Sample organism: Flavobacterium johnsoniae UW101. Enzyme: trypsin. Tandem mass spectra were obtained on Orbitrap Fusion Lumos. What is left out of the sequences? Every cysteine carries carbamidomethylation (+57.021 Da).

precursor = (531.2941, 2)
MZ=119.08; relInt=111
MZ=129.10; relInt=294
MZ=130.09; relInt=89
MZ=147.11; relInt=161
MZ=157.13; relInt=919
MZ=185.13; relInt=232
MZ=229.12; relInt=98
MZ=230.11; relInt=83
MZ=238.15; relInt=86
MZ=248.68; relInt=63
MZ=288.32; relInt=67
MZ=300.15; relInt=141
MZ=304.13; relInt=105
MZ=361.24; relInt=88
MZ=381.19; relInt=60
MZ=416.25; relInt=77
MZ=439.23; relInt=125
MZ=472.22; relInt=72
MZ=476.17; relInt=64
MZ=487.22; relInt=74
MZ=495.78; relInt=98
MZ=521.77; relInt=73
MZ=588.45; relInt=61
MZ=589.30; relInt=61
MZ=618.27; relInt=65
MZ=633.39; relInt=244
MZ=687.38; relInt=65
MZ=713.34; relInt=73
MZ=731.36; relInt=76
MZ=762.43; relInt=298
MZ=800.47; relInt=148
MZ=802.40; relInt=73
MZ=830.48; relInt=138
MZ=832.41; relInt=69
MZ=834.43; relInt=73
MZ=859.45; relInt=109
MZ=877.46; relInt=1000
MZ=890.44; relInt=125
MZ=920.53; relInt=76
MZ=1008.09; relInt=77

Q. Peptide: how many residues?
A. Number of residues: 10.

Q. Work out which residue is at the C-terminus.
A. K (lysine).

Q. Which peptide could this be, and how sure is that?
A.
1) ALDEGSKTIK, probability 99%

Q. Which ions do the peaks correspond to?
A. 129.10 is y1-H2O, 130.09 is y1-NH3, 147.11 is y1, 157.13 is a2, 185.13 is b2, 229.12 is internal-LD, 300.15 is b3, 361.24 is y3, 439.23 is y8^2, 495.78 is y9^2, 633.39 is y6, 762.43 is y7, 802.40 is b8, 859.45 is y8-H2O, 877.46 is y8

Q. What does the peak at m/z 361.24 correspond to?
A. m/z 361.24 represents y3, namely the last 3 residues (TIK), charge 1+.

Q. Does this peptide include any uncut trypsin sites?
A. The chain stayed uncut after K7, which makes 1.

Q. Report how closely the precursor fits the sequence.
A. The theoretical m/z is 531.2955, which gives an error of -2.6 ppm.

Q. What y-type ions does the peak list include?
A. y1, y3, y6, y7, y8 and y9.